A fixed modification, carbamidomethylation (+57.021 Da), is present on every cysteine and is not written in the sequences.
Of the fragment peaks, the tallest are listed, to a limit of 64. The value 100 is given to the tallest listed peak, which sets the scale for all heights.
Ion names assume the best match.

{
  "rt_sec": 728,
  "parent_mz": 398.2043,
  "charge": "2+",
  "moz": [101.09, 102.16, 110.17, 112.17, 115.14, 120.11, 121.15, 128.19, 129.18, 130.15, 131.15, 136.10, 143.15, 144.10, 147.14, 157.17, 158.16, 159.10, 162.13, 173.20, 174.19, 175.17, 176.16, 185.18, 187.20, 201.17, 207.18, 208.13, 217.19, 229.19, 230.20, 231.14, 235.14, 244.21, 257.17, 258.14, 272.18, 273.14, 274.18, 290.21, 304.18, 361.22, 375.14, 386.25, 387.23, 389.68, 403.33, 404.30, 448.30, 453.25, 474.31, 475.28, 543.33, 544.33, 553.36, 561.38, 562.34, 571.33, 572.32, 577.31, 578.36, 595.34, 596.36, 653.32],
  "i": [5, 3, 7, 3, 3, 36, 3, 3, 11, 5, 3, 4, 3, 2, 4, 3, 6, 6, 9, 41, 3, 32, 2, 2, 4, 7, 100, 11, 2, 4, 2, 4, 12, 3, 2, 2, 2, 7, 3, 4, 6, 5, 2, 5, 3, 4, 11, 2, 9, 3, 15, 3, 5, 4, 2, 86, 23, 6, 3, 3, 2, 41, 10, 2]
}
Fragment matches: 207.18 (a2) | 561.38 (y5) | 120.11 (imm(F)) | 175.17 (y1) | 562.34 (y5 iso1) | 474.31 (y4) | 235.14 (b2) | 403.33 (y3) | 273.14 (y2-NH3) | 158.16 (y1-NH3) | 304.18 (b3-H2O) | 386.25 (y3-NH3) | 543.33 (y5-H2O) | 290.21 (y2) | 157.17 (y1-H2O) | 475.28 (y4 iso1) | 217.19 (b2-H2O) | 404.30 (y3 iso1)
Likeliest peptide: SFSALDR
Assignment confidence: secure
Next best: nothing close
Formula: C34H54N10O12; Monoisotopic mass: 794.3923 Da; Mass error: +2.2 ppm; Intensity explained: 57%; Cleavages seen: 5 of 6; Protein: N-acylneuraminate-9-phosphate synthase (Nmar_0131, A9A1R0); Protein positions: 6-12; Order not fixed by the main ion series: S1-F2

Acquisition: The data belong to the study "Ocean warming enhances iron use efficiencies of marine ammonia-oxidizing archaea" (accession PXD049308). The analysed material came from Nitrosopumilus maritimus SCM1. The sample: strain: SCM1; material: whole cells; medium: trace metal clean medium with 1 mM ammonia. enzyme=trypsin. Tandem mass spectra were obtained on Orbitrap Fusion. Expect fragment mass errors of up to 0.5 m/z.